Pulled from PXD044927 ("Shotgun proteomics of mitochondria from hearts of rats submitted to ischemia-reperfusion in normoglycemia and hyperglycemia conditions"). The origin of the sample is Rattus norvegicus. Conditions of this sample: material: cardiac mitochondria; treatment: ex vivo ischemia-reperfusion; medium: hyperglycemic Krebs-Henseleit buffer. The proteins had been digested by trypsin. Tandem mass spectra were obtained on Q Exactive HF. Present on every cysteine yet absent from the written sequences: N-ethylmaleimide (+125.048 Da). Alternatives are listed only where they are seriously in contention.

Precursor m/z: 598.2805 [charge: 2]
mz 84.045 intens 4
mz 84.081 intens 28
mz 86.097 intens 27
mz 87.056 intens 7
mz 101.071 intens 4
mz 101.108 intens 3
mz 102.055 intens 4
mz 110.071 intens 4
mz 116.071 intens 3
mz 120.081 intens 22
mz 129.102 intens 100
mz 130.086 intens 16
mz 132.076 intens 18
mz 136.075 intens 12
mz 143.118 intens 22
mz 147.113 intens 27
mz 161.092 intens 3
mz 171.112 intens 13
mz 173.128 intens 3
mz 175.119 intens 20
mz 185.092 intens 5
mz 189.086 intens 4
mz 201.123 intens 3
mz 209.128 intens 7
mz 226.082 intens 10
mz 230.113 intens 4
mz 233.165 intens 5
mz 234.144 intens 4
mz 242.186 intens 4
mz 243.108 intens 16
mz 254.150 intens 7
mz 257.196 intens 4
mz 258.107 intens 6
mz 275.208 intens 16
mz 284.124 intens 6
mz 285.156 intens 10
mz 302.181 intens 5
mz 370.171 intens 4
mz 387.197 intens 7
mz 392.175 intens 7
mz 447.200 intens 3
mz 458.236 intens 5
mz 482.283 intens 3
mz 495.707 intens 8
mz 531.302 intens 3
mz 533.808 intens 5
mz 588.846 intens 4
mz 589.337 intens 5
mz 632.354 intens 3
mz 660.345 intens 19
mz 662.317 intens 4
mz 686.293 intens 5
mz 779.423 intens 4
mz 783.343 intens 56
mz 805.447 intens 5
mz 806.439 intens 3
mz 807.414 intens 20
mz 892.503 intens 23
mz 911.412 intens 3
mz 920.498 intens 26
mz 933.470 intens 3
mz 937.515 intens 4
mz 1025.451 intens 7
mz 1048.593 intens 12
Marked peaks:
175.119 y1
387.197 y3
458.236 y4
686.293 y5
783.343 y6
392.175 y6(2+)
911.412 y7
1025.451 y8
171.112 b2
285.156 b3
370.171 y3-NH3
447.200 y7-H2O(2+)
143.118 a2
284.124 internal APD
84.045 immonium Q-NH3
87.056 immonium N
101.071 immonium Q
Possible identities:
  AVNQPCAPDR [very high, 99%]
Molecular formula: C49H78N16O17S
Theoretical neutral mass: 1194.5452 Da
Explained intensity: 26%
Protein: von Willebrand factor A domain-containing protein 8 (Vwa8, A0A0G2K3W1)
Observed mass: 1194.546 Da
Probable second peptide in the scan: RVFQEFIKK [z=2] - y1 147.113, y2 275.208, b4 531.302, b5 660.345, b6 807.414, b7 920.498, b8 1048.593